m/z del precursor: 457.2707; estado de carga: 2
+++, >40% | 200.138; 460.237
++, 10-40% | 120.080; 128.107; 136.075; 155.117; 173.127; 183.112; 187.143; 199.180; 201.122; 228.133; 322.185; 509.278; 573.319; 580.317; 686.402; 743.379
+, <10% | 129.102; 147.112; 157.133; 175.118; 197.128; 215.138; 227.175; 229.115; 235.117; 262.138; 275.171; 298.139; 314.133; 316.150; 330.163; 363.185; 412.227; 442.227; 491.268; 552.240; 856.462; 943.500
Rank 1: VQIIPESK 0.99
Modified residues: none
Mass error: -1.3 ppm
Cleavages seen: 5 of 7
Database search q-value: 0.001
From protein: RAVE complex protein Rav1 C-terminal domain-containing protein (rbc-1, A0A4V0IKJ4)
Protein positions: 47-54
Peaks accounted for:
- y1-18, 129.102
- y1, 147.112
- int(II-28), 199.180
- a2, 200.138
- int(II), 227.175
- b2, 228.133
- int(PES), 314.133
- y3, 363.185
- y4-18, 442.227
- y4, 460.237
- y5, 573.319
- y6, 686.402

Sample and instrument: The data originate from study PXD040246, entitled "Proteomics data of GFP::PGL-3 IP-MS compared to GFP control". Origin (species): Caenorhabditis elegans. Experimental condition: material: embryos; treatment: heat stress (26 °C); extract: GFP-Trap immunoprecipitation. Protease for the digest: trypsin. Fragment spectra were generated by HCD and measured on Orbitrap Exploris 480.